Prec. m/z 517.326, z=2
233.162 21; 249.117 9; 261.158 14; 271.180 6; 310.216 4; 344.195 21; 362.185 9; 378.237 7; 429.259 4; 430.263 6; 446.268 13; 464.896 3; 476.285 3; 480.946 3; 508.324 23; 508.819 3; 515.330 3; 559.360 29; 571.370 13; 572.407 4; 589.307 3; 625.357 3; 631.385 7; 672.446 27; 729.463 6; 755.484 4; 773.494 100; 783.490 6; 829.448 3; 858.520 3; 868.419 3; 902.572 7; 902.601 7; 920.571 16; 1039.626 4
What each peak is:
* 446.268 = y4+
* 559.360 = y5+ +L
* 672.446 = y6+ +L
* 773.494 = y7+ +T
* 920.571 = y8+ +F
* 261.158 = b2+ +LF
* 271.180 = y2-NH3+
* 755.484 = y7-H2O+
* 378.237 = y7-H2O++
* 344.195 = b3-H2O+
* 233.162 = a2+
* 508.324 = prec-H2O++
* 508.819 = prec-NH3++
Candidate peptides:
* LFTLLTGLR (99%)
Monoisotopic mass: 1032.6332 Da; Matched intensity: 72%; Cleavages seen: 5 of 8; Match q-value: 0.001; Residues whose order the peaks leave open: T6-R9

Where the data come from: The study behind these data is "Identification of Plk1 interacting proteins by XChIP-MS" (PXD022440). Taxonomy: Xenopus laevis. The study asks which chromatin-bound and nuclear proteins interact with Polo-like kinase 1 during unperturbed DNA replication in Xenopus egg extracts. Sperm nuclei replicated in extract for 15 or 60 minutes were cross-linked, their chromatin was sheared, and it was immunoprecipitated with anti-Plk1 or pre-immune control serum before shotgun proteomics. The proteins underwent trypsin digestion. The peptides were measured on TripleTOF 4600.